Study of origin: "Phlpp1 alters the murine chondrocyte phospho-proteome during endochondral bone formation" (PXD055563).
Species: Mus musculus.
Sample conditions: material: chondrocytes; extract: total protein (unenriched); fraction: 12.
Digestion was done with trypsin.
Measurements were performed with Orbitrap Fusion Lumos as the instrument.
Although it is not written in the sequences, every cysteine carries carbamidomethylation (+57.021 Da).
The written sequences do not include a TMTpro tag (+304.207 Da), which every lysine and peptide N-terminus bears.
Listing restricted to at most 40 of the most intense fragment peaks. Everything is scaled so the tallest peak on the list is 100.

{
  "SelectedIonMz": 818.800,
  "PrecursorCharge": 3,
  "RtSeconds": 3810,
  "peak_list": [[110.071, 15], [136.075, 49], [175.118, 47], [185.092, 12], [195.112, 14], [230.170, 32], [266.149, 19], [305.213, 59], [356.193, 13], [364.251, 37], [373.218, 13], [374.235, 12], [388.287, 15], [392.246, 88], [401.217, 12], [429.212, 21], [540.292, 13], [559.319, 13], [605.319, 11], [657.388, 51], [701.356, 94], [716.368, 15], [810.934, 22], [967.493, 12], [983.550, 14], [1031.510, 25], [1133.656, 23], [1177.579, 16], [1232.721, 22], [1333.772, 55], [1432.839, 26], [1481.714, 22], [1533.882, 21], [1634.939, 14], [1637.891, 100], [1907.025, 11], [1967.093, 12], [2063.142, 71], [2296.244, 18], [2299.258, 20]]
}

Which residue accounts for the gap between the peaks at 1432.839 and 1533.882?
A difference of 101.043 is observed; it matches threonine (T), residue mass 101.048.

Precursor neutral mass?
In daltons, 2453.378, from (m/z − 1.00728) × 3.

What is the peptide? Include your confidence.
SPPAYTTVTVKPSGSPTR
How sure: 99%

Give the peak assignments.
| m/z | ion |
|---|---|
| 175.118 | y1 |
| 373.218 | y3 |
| 701.356 | y7 |
| 1133.656 | y8 |
| 1232.721 | y9 |
| 1333.772 | y10 |
| 1432.839 | y11 |
| 1533.882 | y12 |
| 1634.939 | y13 |
| 983.550 | y16++ |
| 2063.142 | y17 |
| 392.246 | b1 |
| 657.388 | b4 |
| 356.193 | y3-NH3 |
| 364.251 | a1 |
| 185.092 | int PS |
| 195.112 | int PP |
| 266.149 | int PPA |
| 429.212 | int PPAY |
| 136.075 | immonium Y |
| 305.213 | cleaved tag |